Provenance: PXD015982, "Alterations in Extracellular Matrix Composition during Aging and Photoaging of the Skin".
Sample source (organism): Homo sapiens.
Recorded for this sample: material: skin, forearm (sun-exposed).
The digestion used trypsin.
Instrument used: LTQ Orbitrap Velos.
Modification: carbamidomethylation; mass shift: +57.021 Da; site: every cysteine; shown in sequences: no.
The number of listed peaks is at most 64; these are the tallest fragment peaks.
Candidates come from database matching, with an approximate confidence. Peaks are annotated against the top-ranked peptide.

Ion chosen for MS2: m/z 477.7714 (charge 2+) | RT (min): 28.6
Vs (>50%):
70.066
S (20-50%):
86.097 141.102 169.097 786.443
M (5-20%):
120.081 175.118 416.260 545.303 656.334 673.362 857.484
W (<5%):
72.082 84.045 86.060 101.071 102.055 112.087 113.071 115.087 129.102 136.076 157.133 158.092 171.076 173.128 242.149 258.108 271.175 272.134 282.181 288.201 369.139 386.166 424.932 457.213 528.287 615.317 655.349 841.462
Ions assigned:
| m/z | ion |
|---|---|
| 70.07 | immonium P |
| 84.05 | immonium E-H2O |
| 86.10 | immonium L/I |
| 101.07 | immonium Q |
| 102.06 | immonium E |
| 112.09 | immonium R-NH3 |
| 141.10 | a(2) |
| 158.09 | y(1)-NH3 |
| 169.10 | b(2) |
| 175.12 | y(1) |
| 242.15 | int LQ |
| 258.11 | int QE |
| 271.18 | y(2)-NH3 |
| 282.18 | b(3) |
| 288.20 | y(2) |
| 386.17 | int QEQ |
| 416.26 | y(3) |
| 545.30 | y(4) |
| 655.35 | y(5)-H2O |
| 656.33 | y(5)-NH3 |
| 673.36 | y(5) |
| 786.44 | y(6) |
| 857.48 | y(7) |
Sequence: PALQEQLR
ID confidence: firm
Other contenders: n/a
PTMs: none
Theoretical neutral mass: 953.5294 Da
Precursor mass error: -1.2 ppm
Cleavages seen: 7 of 7
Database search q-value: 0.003
Source protein: Trichohyalin (TCHH, Q07283)
Position in protein: 893-900
Taxon: Homo sapiens
Order not shown by the fragments: none